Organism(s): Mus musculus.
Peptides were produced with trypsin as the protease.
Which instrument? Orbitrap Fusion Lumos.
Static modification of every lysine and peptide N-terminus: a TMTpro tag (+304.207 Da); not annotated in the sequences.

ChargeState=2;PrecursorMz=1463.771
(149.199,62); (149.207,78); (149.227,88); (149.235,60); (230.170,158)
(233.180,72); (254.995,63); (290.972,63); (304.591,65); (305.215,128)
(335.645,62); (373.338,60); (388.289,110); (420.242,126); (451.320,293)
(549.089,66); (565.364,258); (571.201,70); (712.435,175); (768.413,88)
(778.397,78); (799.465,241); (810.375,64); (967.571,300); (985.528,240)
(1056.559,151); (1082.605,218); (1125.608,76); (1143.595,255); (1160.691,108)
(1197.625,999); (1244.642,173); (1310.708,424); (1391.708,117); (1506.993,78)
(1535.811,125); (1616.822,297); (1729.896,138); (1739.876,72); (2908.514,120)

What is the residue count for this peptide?
18 residues.

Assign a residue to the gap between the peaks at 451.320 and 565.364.
The peaks are 114.044 apart, matching asparagine (N) with residue mass 114.043.

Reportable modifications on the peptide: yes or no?
No reportable modification.

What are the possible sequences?
1. DKDDDLPQFTSAGESFNK	99%

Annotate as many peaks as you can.
cleaved tag = 305.215, b(1) = 420.242, y(1) = 451.320, y(2) = 565.364, y(3) = 712.435, y(4) = 799.465, b(3) = 967.571, y(6) = 985.528, y(7) = 1056.559, b(4) = 1082.605, y(8) = 1143.595, b(5) = 1197.625, y(9) = 1244.642, b(6) = 1310.708, y(10) = 1391.708, b(8) = 1535.811, y(12) = 1616.822, y(13) = 1729.896

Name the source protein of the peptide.
Cytosol aminopeptidase (Lap3, Q9CPY7), residues 44 to 61.

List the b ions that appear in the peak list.
b1, b3, b4, b5, b6 and b8.

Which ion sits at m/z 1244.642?
The ion at m/z 1244.642 is y(9), corresponding to the last 9 residues (TSAGESFNK), charge 1+.

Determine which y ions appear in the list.
y1, y2, y3, y4, y6, y7, y8, y9, y10, y12 and y13.